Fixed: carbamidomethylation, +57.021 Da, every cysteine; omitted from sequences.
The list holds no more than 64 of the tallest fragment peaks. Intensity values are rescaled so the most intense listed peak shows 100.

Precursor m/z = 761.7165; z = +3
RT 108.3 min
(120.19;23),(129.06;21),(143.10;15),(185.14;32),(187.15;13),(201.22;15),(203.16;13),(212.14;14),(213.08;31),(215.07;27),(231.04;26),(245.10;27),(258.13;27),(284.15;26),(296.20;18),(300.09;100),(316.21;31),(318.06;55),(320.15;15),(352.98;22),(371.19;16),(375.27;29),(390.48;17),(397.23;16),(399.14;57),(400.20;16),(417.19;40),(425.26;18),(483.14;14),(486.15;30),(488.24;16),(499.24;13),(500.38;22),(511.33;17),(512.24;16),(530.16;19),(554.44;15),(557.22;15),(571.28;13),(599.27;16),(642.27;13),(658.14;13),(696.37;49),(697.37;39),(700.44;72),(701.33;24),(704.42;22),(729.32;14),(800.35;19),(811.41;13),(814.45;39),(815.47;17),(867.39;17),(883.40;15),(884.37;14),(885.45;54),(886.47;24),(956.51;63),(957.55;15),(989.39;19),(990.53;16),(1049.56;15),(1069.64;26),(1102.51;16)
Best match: DDSVIQAAVDEALAANPDIVEK (very high, 99%)
Modified residues: none | Chemical formula: C97H159N25O38 | Monoisotopic mass: 2282.1278 Da | Explained intensity: 49% | Cleavages seen: 12 of 21 | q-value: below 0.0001 | From protein: Aspartyl/glutamyl-tRNA(Asn/Gln) amidotransferase subunit B (gatB, A0QUX1) | Protein positions: 442-463 | Measured neutral mass: 2282.128 Da | Order not fixed by the main ion series: I5-A7, V9-A12, P17-D18, V20-K22
Annotation: 375.27 -> y3; 488.24 -> y4; 700.44 -> y6; 814.45 -> y7; 885.45 -> y8; 956.51 -> y9; 1069.64 -> y10; 231.04 -> b2; 318.06 -> b3; 417.19 -> b4; 729.32 -> b7; 800.35 -> b8; 258.13 -> y2-H2O; 213.08 -> b2-H2O; 300.09 -> b3-H2O; 399.14 -> b4-H2O; 203.16 -> a2; 400.20 -> b4-H2O+i; 701.33 -> y6+i; 815.47 -> y7+i; 886.47 -> y8+i; 957.55 -> y9+i

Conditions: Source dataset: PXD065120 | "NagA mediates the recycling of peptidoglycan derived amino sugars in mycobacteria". Sample species: Mycolicibacterium smegmatis. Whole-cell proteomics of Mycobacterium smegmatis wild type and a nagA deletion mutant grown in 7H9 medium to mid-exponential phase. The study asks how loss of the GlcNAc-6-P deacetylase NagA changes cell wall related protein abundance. The peptides result from digestion with trypsin. What were the spectra measured on? Orbitrap Fusion. Expect fragment mass errors of up to 0.5 m/z.